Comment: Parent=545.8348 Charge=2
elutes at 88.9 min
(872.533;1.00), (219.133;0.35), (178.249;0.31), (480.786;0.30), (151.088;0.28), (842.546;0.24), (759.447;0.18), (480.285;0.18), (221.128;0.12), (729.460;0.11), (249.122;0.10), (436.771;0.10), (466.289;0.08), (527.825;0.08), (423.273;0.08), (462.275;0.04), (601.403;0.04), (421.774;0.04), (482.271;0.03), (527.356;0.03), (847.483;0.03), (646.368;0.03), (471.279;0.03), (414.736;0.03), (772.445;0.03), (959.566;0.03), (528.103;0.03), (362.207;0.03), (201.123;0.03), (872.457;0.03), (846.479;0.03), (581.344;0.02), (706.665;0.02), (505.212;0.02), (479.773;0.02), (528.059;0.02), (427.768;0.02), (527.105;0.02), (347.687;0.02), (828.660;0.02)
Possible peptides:
#1 TFLQRLISL (confidence 99%)
Modified residues: none
Molecular formula: C51H87N13O13
Calculated monoisotopic mass: 1089.6546 Da
Error: +0.4 ppm
Explained intensity: 63%
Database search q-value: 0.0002
Protein's organism: Homo sapiens
Order not shown by the fragments: T1-F2
Ions assigned:
201.12	y2-H2O
219.13	y2
221.13	a2
249.12	b2
362.21	b3
421.77	y7^2
427.77	b7-H2O^2
436.77	b7^2
471.28	b8-H2O^2
480.29	b8^2
601.40	y5
646.37	b5
729.46	y6
759.45	b6
842.55	y7
872.53	b7
959.57	b8

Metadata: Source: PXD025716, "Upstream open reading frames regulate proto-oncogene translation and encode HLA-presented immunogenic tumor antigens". organism=Homo sapiens. Sample conditions: material: CD34-enriched hematopoietic progenitor cells from mobilized blood; clinical group: benign (no hematological malignancy); extract: HLA class I peptides (W6/32 immunoaffinity); method: nano-LC-MS/MS, Orbitrap Fusion Lumos, CID, positive. Enzyme field: none; sample not digested. How were the ions fragmented? By CID.